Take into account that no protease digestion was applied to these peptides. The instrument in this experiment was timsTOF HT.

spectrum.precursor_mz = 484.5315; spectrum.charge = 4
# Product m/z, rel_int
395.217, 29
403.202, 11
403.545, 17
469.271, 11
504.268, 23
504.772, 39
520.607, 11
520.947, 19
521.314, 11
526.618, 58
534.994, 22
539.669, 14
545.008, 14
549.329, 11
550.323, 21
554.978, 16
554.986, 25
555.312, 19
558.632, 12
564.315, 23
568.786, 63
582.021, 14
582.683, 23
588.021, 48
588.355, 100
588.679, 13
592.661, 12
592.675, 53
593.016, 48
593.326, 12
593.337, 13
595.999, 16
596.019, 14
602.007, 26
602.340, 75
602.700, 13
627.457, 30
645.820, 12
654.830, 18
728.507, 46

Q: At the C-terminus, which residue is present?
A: Leucine or isoleucine, written L/I.

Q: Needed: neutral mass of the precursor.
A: The expression (m/z − 1.00728) × 4 evaluates to 1934.097 Da.

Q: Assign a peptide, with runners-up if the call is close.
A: [Acetyl]-MEALRRAHEATLRLLL, very strong

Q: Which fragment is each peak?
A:
ion	m/z
b10+++	403.202
b8++	504.268
b13+++	526.618
y14+++	545.008
b14+++	564.315
b9++	568.786
y15+++	588.021
y15+++ isotope	588.355
b15+++	602.007
y5	627.457
b11-H2O++	645.820
b11++	654.830
y6	728.507